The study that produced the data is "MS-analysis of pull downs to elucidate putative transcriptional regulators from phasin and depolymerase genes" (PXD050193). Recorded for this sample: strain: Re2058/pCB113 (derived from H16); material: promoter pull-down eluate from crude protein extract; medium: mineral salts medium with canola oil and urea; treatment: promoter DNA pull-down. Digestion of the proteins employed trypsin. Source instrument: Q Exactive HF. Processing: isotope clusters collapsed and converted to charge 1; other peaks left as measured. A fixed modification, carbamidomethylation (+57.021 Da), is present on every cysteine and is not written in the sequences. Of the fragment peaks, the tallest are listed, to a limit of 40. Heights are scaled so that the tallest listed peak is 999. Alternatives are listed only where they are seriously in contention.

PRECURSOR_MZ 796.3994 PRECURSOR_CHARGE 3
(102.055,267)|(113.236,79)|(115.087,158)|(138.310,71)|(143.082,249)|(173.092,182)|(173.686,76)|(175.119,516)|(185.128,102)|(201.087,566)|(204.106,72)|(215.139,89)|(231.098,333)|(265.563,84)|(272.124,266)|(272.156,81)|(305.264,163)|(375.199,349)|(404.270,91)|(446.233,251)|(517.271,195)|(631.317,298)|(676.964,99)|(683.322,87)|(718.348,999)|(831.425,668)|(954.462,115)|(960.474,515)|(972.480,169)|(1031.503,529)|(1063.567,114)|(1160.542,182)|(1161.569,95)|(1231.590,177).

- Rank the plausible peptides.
  (ac)-MNKGELVSAIAAEAELSNAAAER 0.90; or MNK(ac)GELVSAIAAEAELSNAAAER 0.10
Positional isomers that this scan does not fully resolve.

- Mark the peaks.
  102.055 [immonium E]; 115.087 [AA-CO internal]; 143.082 [AA internal]; 173.092 [AE-CO internal]; 175.119 [y1]; 185.128 [AI internal]; 201.087 [AE internal]; 272.124 [AAE internal]; 375.199 [y3]; 446.233 [y4]; 517.271 [y5]; 631.317 [y6]; 718.348 [y7]; 831.425 [y8]; 954.462 [b9-H2O]; 960.474 [y9]; 972.480 [b9]; 1031.503 [y10]; 1160.542 [y11]; 1231.590 [y12]

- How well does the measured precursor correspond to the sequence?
  Referenced to the computed m/z of 796.4006, the error is -1.5 ppm.

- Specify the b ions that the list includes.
  b9.